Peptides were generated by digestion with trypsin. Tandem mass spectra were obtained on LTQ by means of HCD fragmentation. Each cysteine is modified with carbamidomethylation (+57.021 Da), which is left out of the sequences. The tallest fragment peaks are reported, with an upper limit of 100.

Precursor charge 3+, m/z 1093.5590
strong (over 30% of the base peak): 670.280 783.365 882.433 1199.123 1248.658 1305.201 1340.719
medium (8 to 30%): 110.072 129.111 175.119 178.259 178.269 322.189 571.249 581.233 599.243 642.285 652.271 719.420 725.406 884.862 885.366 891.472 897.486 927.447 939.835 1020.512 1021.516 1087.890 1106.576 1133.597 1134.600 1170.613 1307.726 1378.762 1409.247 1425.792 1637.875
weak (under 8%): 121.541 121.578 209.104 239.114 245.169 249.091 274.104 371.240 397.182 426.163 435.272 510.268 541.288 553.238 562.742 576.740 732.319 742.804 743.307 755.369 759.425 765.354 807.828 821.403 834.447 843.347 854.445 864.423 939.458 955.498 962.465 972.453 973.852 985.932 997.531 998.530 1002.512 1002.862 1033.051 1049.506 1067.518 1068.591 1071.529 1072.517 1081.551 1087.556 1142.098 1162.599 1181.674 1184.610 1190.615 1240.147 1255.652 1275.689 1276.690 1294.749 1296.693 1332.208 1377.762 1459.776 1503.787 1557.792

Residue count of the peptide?
Residues: 32.

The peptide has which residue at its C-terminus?
R (arginine).

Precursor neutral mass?
Take the m/z, subtract 1.00728, multiply what remains by 3, and you get 3277.655 Da.

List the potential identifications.
SGESTHALVGGAFAAERPDMILLTEAIGAHTR, 0.99

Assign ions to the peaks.
Imm-H at 110.072, y1 at 175.119, internal-HA at 209.104, internal-TH at 239.114, b3 at 274.104, internal-HAL at 322.189, internal-STHA at 397.182, y5 at 541.288, a6 at 571.249, b6-H2O at 581.233, b6 at 599.243, a7 at 642.285, b7-H2O at 652.271, b7 at 670.280, y7 at 725.406, a8 at 755.369, b8-H2O at 765.354, b8 at 783.365, b17 2+ at 821.403, y8 at 854.445, b9-H2O at 864.423, b9 at 882.433, y16 2+ at 897.486, b19 2+ at 927.447, b10 at 939.458, y9 at 955.498, y18 2+ at 997.531, y19 2+ at 1033.051, b21 2+ at 1049.506, b12 at 1067.518, y10 at 1068.591, prec-H2O 3+ at 1087.556, prec-NH3 3+ at 1087.890, y20 2+ at 1106.576, y21-NH3 2+ at 1133.597, y21 2+ at 1142.098, b23 2+ at 1162.599, y22 2+ at 1170.613, y11 at 1181.674, y23-NH3 2+ at 1190.615, y23 2+ at 1199.123, y24-NH3 2+ at 1240.147, y24 2+ at 1248.658, y12 at 1294.749, y25-NH3 2+ at 1296.693, y25 2+ at 1305.201, y26-NH3 2+ at 1332.208, y26 2+ at 1340.719, y27 2+ at 1409.247, y13 at 1425.792, y28 2+ at 1459.776, y15 at 1637.875

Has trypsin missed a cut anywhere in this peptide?
Zero missed sites.

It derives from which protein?
Probable 3-oxoacyl-(Acyl-acp) synthase II protein (RHE_CH02476, Q2K7D3), residues 192 to 223.

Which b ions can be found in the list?
b3, b6, b7, b8, b9, b10, b12, b17, b19, b21 and b23.

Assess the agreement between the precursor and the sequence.
+1.2 ppm, based on a calculated m/z of 1093.5577.